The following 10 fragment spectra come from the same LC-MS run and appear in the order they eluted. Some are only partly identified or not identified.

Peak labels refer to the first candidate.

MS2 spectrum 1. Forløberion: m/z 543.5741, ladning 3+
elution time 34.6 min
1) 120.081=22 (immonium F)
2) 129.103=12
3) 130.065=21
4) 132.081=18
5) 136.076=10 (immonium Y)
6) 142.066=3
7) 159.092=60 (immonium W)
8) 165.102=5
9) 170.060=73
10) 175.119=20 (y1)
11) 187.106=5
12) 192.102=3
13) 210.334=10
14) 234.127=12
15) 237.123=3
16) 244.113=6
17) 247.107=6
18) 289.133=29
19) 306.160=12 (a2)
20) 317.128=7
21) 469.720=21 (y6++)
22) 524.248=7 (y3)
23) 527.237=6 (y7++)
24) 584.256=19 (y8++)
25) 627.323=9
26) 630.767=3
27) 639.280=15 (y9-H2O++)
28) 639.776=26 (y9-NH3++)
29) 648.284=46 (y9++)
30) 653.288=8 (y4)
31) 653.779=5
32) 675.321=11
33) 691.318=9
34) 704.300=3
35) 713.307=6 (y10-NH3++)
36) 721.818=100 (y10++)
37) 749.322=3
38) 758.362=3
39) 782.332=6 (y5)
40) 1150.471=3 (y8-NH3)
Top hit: WFQNDREEYE[Carbamidomethyl]R, probability 70%

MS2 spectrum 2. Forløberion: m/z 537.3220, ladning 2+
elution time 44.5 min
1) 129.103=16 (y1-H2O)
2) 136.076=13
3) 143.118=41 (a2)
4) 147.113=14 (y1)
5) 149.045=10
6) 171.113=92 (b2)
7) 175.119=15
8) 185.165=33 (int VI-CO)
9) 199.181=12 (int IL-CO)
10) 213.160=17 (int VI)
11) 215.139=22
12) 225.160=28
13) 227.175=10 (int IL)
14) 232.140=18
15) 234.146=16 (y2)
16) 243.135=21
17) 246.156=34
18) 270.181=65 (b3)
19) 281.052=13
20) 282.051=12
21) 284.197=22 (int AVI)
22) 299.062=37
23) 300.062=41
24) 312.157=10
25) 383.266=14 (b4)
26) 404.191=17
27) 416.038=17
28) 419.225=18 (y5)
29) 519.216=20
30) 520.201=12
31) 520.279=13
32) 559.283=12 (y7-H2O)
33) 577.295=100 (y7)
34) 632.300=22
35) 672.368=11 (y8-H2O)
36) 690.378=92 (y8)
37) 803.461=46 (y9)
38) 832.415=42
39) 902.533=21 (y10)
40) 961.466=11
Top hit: VAVILGTGGASK with an M+1 precursor, probability 99%

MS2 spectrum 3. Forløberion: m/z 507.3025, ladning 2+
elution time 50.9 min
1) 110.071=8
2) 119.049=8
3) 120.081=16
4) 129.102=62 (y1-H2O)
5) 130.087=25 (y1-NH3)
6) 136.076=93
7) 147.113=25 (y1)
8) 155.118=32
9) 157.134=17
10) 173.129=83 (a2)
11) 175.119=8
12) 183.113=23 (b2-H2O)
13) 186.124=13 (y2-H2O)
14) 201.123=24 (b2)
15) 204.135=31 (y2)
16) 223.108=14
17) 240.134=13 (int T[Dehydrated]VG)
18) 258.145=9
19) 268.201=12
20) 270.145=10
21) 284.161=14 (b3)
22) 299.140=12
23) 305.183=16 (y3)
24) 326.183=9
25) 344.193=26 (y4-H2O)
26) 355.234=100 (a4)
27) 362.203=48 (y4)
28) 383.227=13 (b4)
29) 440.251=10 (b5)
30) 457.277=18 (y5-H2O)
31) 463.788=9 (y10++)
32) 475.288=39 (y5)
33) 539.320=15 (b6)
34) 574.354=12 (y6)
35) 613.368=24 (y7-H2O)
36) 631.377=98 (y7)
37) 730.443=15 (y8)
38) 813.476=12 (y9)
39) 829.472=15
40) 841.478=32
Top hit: SIT[Dehydrated]VGVIGTGK, probability 90%

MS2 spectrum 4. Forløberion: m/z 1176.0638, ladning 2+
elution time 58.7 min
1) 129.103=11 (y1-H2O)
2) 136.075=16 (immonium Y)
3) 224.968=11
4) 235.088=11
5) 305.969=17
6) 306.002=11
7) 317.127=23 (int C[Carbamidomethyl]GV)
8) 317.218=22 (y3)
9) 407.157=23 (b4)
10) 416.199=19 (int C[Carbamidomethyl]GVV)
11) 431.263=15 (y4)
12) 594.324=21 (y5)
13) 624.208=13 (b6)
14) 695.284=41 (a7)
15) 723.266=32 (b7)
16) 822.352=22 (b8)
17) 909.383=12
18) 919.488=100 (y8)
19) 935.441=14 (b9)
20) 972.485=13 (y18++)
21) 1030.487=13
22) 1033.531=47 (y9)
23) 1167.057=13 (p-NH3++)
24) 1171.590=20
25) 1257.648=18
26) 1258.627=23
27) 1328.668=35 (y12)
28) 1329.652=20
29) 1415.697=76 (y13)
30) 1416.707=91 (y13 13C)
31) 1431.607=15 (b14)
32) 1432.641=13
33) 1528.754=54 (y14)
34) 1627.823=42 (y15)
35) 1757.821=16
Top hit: YGADC[Carbamidomethyl]GVVISASHNPVEYNGIK with an M+1 precursor, probability 99%

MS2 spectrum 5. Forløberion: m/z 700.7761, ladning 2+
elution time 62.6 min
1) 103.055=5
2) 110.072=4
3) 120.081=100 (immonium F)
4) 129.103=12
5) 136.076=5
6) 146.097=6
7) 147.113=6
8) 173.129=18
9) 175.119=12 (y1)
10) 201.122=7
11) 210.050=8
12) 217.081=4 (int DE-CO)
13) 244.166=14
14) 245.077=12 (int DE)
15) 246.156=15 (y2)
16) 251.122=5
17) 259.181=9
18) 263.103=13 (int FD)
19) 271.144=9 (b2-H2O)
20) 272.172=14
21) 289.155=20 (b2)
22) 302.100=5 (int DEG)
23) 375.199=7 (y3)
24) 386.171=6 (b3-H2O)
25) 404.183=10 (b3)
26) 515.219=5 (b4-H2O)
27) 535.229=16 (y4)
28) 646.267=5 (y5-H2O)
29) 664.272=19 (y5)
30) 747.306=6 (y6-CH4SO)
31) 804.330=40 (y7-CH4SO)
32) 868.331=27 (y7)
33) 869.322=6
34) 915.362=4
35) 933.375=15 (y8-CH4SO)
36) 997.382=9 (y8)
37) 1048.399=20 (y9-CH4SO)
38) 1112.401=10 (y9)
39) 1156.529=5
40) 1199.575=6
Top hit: [Formyl]-LFDEGM[Oxidation]EC[Carbamidomethyl]EAR, probability 85%

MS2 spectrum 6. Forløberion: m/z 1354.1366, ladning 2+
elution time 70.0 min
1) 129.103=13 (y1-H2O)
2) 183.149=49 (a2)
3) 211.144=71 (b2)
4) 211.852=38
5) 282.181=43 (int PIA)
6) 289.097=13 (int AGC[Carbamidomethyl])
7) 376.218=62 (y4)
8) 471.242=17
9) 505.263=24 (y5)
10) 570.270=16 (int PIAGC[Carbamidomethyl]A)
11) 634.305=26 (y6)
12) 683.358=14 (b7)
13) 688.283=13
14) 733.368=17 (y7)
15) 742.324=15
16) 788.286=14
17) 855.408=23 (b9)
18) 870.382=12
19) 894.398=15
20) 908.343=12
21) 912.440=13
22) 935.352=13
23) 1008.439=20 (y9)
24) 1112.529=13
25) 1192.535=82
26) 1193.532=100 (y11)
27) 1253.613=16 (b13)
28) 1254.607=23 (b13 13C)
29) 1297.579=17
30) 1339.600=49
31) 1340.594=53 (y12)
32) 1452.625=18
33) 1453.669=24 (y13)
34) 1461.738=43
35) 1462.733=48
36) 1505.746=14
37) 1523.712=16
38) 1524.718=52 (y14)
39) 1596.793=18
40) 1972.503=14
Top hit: IPIAGC[Carbamidomethyl]AGDQQAALFGQN[Deamidated]C[Carbamidomethyl]VEEGTAK with an M+1 precursor, probability 55%; else IPIAGC[Carbamidomethyl]AGDQQAALFGQNC[Carbamidomethyl]VEEGTAK with an M+2 precursor, probability 35%
A deamidated peptide is hard to tell from a heavier isotope of the unmodified one.

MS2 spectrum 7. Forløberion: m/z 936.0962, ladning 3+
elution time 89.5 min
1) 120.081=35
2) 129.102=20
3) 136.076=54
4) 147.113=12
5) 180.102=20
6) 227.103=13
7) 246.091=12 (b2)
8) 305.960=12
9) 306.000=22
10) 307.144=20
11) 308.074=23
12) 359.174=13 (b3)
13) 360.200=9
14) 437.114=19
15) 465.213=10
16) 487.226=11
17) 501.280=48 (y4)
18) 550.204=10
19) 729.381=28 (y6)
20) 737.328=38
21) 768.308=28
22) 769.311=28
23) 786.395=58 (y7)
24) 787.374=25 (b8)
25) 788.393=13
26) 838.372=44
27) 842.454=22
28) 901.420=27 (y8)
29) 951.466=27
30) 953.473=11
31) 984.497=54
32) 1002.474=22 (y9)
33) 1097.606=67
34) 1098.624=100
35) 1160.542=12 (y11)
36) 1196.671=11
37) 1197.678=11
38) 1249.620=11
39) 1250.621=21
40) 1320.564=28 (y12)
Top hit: NMITGAAQMDGAILVC[Carbamidomethyl]SATDGPMPQTR, probability 65%; else M[Oxidation]C[Carbamidomethyl]ELFAPPTETNFGGALLTGSQSAC[Carbamidomethyl]K with an M+3 precursor, probability 20%; else M[Oxidation]C[Carbamidomethyl]ELFAPPTETN[Deamidated]FGGALLTGSQSAC[Carbamidomethyl]K with an M+2 precursor, probability 5%

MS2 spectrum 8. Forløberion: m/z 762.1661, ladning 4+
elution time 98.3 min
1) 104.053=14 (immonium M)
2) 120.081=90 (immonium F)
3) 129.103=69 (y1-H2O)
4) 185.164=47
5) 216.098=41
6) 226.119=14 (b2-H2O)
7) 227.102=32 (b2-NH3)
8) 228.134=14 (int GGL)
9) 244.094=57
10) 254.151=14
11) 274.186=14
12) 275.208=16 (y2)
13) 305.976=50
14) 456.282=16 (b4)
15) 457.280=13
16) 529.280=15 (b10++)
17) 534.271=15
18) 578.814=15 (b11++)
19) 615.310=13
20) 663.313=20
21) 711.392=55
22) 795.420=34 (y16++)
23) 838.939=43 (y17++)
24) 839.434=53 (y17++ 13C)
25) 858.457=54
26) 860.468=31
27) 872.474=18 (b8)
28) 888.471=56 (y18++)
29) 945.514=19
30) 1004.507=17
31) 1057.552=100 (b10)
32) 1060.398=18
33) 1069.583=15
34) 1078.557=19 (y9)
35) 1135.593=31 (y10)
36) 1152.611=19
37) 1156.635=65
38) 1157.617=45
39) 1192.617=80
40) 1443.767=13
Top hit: KDLVSLTDANVIVSGGLGLGGPEGFEMLKK with an M+1 precursor, probability 90%

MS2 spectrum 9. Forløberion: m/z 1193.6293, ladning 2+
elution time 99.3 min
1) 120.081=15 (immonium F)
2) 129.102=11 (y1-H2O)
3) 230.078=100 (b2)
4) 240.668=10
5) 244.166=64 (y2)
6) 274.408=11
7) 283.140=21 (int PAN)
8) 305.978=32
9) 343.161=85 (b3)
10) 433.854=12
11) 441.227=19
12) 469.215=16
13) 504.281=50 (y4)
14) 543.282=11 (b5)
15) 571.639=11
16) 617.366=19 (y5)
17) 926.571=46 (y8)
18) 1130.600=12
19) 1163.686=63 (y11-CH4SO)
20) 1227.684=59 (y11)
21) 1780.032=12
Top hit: DNIVTPANWFPGM[Oxidation]PVILPYPK with an M+1 precursor, probability 85%

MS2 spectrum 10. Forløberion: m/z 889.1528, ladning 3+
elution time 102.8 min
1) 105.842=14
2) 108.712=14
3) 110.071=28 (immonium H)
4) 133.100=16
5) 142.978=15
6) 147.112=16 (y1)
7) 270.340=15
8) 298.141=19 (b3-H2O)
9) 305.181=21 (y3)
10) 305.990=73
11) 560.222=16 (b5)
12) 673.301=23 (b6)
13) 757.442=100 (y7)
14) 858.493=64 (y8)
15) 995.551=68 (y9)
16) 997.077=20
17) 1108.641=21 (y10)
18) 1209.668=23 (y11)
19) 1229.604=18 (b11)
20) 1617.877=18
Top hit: DSLEDLLKEADLITLHTPLLEGTK with an M+1 precursor, probability 90%

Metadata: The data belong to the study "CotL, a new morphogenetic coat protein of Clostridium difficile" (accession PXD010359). Sample origin: Clostridioides difficile 630. The study characterises CotL, a spore coat protein of Clostridioides difficile needed for assembly of the spore coat and exosporium. Shotgun proteomics of purified spores was used to identify spore proteins. Only one run, from strain 630 spores, is deposited here. The sample: strain: 630; material: spores; extract: total spore proteins, urea 8 M. Digestion was done with trypsin. Precursors were fragmented using HCD; instrument: Q Exactive HF.